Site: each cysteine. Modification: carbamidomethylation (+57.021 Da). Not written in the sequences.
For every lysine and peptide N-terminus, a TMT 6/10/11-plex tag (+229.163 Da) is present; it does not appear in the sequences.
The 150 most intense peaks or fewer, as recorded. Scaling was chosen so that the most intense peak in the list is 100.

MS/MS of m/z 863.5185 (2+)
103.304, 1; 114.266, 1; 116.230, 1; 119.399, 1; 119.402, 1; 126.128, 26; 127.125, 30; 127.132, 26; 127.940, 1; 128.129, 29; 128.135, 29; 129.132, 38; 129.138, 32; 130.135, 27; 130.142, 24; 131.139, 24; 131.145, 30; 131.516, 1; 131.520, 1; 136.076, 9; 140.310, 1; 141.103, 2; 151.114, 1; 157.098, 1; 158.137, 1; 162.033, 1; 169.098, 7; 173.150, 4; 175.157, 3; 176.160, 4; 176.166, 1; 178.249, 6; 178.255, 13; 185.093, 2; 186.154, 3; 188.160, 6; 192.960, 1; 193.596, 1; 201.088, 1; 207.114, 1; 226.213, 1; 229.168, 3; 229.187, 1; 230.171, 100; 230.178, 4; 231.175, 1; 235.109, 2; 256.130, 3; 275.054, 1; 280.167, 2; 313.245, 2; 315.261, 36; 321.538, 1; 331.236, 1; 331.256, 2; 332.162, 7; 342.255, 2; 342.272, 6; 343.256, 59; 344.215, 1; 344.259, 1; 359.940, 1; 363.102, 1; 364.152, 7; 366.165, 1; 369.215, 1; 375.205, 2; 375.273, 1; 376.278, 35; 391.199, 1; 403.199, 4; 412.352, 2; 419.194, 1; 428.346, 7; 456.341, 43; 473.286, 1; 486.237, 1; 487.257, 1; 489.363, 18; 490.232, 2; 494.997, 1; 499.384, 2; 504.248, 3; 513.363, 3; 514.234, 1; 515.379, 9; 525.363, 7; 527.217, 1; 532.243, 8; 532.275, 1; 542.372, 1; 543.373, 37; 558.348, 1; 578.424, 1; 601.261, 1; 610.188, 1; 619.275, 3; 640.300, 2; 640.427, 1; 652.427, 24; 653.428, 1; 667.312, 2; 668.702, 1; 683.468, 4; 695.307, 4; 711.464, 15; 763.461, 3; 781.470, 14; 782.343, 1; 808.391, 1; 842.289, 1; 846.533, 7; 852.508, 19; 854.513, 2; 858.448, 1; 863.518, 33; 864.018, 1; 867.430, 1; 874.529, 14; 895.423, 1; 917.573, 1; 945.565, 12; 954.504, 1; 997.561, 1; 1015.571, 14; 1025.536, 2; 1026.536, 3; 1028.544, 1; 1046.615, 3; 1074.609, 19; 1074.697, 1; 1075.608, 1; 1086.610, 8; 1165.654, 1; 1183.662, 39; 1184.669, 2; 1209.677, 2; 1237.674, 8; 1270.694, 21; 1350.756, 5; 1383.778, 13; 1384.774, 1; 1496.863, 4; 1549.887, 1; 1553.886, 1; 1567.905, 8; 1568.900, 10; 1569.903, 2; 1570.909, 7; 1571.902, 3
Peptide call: ILSPAYAEYLK [very high, 99%]
PTMs: only the fixed ones | Molecular formula: C77[13C]8H134N14[15N]2O21 | Mass error: +6.1 ppm | Explained intensity: 86% | Cleavages seen: 10 of 10 | Taxon: Desulfitobacterium hafniense
Peak assignments:
126.128  reporter
127.125  reporter
127.132  reporter
128.129  reporter
128.135  reporter
129.132  reporter
129.138  reporter
130.135  reporter
130.142  reporter
131.139  reporter
131.145  reporter
136.076  Imm-Y
141.103  PA-CO internal
157.098  SP-CO internal
169.098  PA internal
185.093  SP internal
201.088  AE internal
207.114  AY-CO internal
230.171  whole tag
231.175  whole tag isotope
235.109  AY internal
256.130  SPA internal
315.261  a(1)
332.162  PAY internal
343.256  b(1)
344.259  b(1) isotope
364.152  YAE internal
369.215  LSPA internal
376.278  y(1)
403.199  PAYA internal
419.194  SPAY internal
428.346  a(2)
456.341  b(2)
489.363  y(2)
515.379  a(3)
525.363  b(3)-H2O
527.217  YAEY internal
532.243  PAYAE internal
543.373  b(3)
640.427  b(4)
652.427  y(3)
653.428  y(3) isotope
683.468  a(5)
695.307  PAYAEY internal
711.464  b(5)
763.461  y(4)-H2O
781.470  y(4)
846.533  a(6)
852.508  y(5)
854.513  precursor-H2O++
863.518  precursor++
864.018  precursor++ isotope
874.529  b(6)
917.573  a(7)
945.565  b(7)
997.561  y(6)-H2O
1015.571  y(6)
1046.615  a(8)
1074.609  b(8)
1075.608  b(8) isotope
1086.610  y(7)
1165.654  y(8)-H2O
1183.662  y(8)
1184.669  y(8) isotope
1209.677  a(9)
1237.674  b(9)
1270.694  y(9)
1350.756  b(10)
1383.778  y(10)
1384.774  y(10) isotope

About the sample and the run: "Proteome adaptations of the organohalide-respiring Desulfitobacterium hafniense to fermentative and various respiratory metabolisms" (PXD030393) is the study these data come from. Biological source: Desulfitobacterium hafniense DCB-2. Conditions of this sample: strain: DCB-2; material: cells; extract: OFF-Gel peptide fraction; fraction: 07. enzyme=trypsin. Instrument: Orbitrap Fusion Lumos; fragmentation: HCD.